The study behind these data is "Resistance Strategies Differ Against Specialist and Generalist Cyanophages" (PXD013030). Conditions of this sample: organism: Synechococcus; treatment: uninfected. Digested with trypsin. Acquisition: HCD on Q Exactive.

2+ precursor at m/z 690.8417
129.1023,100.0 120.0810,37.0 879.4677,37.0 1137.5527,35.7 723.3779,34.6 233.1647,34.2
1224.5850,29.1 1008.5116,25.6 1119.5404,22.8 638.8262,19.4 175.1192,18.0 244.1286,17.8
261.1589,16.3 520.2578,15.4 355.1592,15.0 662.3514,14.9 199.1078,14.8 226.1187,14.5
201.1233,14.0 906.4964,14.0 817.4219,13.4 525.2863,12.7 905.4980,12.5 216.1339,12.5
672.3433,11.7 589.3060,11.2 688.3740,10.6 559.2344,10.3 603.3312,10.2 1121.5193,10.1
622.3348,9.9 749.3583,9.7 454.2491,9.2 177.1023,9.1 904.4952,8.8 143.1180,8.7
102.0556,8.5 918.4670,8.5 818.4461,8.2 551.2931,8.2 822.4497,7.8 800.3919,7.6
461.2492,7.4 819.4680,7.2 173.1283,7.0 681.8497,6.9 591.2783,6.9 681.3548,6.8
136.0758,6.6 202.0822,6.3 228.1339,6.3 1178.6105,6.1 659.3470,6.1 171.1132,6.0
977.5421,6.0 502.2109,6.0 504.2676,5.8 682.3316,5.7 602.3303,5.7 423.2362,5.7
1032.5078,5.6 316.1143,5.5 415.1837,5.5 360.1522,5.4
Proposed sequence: [Carbamidomethyl]-VSEEGVTAQFTR
Chance of being right: 80%
Not ruled out: something unlisted (20%)
Precursor neutral mass: 1379.669 Da
Fragment matches:
- y1, 175.1192
- y3, 423.2362
- y4, 551.2931
- y5, 622.3348
- y6, 723.3779
- y7, 822.4497
- y8, 879.4677
- y9, 1008.5116
- y10, 1137.5527
- y11, 1224.5850
- b2, 244.1286
- b4, 502.2109
- b5, 559.2344
- y10-H2O, 1119.5404
- b2-H2O, 226.1187
- b3-H2O, 355.1592
- a1, 129.1023
- a2, 216.1339
- prec-NH3 2+, 682.3316
- int(VT-CO), 173.1283
- int(VT), 201.1233
- int(EEG), 316.1143
- int(EEGV), 415.1837
- immonium E, 102.0556
- immonium F, 120.0810